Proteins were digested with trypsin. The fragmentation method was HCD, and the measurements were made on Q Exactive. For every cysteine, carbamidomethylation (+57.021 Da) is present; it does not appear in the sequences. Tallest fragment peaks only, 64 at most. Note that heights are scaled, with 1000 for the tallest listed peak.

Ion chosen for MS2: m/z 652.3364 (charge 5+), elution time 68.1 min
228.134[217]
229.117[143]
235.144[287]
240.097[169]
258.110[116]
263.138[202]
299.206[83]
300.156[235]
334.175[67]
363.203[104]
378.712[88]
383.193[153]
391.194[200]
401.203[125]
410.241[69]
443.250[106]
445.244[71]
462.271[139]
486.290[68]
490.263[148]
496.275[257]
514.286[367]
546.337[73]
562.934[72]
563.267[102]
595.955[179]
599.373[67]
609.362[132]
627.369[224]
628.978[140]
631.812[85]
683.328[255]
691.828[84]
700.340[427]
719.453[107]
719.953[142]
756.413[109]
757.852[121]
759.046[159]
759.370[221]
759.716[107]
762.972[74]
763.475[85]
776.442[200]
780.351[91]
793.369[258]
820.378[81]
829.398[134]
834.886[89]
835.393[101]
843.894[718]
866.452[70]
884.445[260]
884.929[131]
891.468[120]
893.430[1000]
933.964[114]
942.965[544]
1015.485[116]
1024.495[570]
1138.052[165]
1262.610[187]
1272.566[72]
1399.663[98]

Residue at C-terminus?
Lysine, K.

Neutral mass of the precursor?
3256.646 Da = 5 × (m/z − 1.00728).

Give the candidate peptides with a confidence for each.
TILDAIEQVGGIYVVTADHGNAEDMVKRDK
Confidence in the match: 99%

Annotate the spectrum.
mz,ion
893.430,y16^2
843.894,y15^2
1024.495,y18^2
942.965,y17^2
700.340,y12^2
514.286,b5
235.144,internal YV-CO
793.369,y14^2
496.275,b5-H2O
683.328,y18^3
300.156,internal LDA
627.369,b6
228.134,internal QV
263.138,internal YV
391.194,internal GGIY
776.442,y6
1262.610,y11
595.955,y16^3
240.097,internal EQ-H2O
1138.052,y21^2
759.046,y21^3
229.117,internal LD
628.978,y17^3
609.362,b6-H2O
757.852,y13^2
891.468,y7
1015.485,y18-H2O^2
258.110,internal EQ
933.964,y17-H2O^2
756.413,b7
443.250,b4
563.267,y15^3 M+1
835.393,y15-H2O^2 M+1
1399.663,y12
834.886,y15-H2O^2
631.812,y11^2
691.828,y12-NH3^2
546.337,y4
562.934,y15^3
866.452,b8-H2O
486.290,a5
334.175,internal GIY
599.373,a6

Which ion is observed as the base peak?
m/z 893.430 is identified as y16^2, representing the last 16 residues (VTADHGNAEDMVKRDK), charge 2+.